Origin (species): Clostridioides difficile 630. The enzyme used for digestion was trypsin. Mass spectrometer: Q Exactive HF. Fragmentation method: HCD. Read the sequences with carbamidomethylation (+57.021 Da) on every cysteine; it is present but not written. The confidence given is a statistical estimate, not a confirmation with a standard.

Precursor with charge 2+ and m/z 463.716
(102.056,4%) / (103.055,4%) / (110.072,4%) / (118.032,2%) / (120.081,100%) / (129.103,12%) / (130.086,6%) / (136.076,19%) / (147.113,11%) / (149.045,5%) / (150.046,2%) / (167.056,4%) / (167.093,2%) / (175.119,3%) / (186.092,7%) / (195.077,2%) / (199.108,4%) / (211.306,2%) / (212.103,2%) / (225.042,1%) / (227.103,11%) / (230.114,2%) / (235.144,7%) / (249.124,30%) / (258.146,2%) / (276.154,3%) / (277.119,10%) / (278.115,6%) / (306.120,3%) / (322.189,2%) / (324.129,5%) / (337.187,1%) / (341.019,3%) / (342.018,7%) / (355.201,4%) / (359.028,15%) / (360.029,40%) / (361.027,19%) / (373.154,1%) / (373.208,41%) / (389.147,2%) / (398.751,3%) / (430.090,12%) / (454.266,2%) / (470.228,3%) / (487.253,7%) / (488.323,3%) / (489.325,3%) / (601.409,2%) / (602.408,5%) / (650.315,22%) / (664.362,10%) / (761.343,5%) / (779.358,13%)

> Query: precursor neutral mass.
With 1.00728 as the proton mass, (m/z − 1.00728) × 2 = 925.417 Da.

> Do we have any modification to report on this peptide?
No modification to report.

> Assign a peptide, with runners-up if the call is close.
FEYNPEK
Estimated probability: 99%

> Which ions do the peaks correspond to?
ion	m/z
imm. F	120.081
y3	373.208
a2	249.124
y5	650.315
imm. Y	136.076
y6	779.358
y1-H2O	129.103
y1	147.113
int. PE	227.103
b2	277.119
y4	487.253
int. YN	278.115
y1-NH3	130.086
y6-H2O	761.343
imm. E	102.056
int. PE-CO	199.108
y3-H2O	355.201
y2	276.154
y4-NH3	470.228
y2-H2O	258.146
int. NP	212.103